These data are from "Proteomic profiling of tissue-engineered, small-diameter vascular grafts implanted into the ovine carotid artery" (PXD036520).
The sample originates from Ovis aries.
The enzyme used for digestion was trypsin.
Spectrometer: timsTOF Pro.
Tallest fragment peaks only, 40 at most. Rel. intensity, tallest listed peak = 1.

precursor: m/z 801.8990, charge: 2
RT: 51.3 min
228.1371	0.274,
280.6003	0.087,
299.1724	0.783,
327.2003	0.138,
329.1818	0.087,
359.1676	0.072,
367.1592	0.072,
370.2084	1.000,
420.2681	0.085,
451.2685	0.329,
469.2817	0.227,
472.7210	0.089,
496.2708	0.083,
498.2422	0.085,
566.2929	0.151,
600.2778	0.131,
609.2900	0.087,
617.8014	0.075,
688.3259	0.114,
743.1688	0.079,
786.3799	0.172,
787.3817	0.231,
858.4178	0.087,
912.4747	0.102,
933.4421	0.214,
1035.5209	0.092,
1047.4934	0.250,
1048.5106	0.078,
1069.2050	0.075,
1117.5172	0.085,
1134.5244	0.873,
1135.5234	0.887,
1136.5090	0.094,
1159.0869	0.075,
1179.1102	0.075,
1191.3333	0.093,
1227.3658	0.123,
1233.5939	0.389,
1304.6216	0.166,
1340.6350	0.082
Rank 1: (carb)-LAAAVSNFGYDLYR, very likely
PTMs: carbamylation on the N-terminus
Calculated mass: 1601.7838 Da
Mass error: -0.2 ppm
Explained intensity: 72%
Bond coverage: 9 of 13
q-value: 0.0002
Neutral mass: 1601.783 Da
Stretches of unproven order: L1-A2, G9-Y10, L12-R14
Fragment matches:
228.1371  b2
299.1724  b3
329.1818  internal AAVS
370.2084  b4
451.2685  y3
469.2817  b5
566.2929  y4
688.3259  y12²⁺
786.3799  y6
933.4421  y7
1047.4934  y8
1117.5172  y9-NH3
1134.5244  y9
1135.5234  b11-NH3
1233.5939  y10
1304.6216  y11